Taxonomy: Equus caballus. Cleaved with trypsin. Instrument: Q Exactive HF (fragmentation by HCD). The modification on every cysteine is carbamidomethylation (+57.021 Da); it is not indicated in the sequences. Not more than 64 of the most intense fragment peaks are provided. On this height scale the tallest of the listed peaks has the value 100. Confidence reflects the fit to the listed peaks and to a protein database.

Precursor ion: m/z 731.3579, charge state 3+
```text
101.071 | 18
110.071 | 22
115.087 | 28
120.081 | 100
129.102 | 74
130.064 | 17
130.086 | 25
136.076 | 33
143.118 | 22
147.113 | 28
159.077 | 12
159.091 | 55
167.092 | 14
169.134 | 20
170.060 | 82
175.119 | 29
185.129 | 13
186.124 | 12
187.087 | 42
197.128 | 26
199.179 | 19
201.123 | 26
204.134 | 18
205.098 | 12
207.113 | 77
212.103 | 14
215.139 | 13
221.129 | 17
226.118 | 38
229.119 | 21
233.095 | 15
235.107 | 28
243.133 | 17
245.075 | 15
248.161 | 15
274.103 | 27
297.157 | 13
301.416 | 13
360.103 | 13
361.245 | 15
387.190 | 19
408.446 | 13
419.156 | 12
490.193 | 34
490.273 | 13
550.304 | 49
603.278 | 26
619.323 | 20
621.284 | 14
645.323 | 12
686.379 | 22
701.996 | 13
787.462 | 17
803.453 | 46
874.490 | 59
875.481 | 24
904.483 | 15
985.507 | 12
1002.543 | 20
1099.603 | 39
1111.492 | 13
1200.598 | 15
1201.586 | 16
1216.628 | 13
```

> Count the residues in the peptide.
20 residues long.

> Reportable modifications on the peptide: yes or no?
Nope.

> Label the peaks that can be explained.
  147.113 y(1)
  248.161 y(2)
  361.245 y(3)
  619.323 y(5)
  803.453 y(7)
  874.490 y(8)
  1002.543 y(9)
  1099.603 y(10)
  550.304 y(10)²⁺
  235.107 b(2)
  621.284 b(6)
  129.102 y(1)-H2O
  130.086 y(1)-NH3
  985.507 y(9)-NH3
  419.156 b(4)-H2O
  490.193 b(5)-H2O
  603.278 b(6)-H2O
  207.113 a(2)
  274.103 SDA internal
  297.157 PQA internal
  360.103 DED internal
  387.190 SDAL internal
  101.071 imm. Q
  120.081 imm. F

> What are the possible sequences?
1) SFSDALIDEDPQAALEELTK, probability 0.99

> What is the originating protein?
Protein SGT1 homolog (SUGT1, L7MR83), residues 17 to 36.

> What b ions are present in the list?
b2 and b6.

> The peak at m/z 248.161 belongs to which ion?
The peak at m/z 248.161 belongs to y(2), i.e. the last 2 residues (TK), charge 1+.

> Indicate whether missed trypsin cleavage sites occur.
No, none.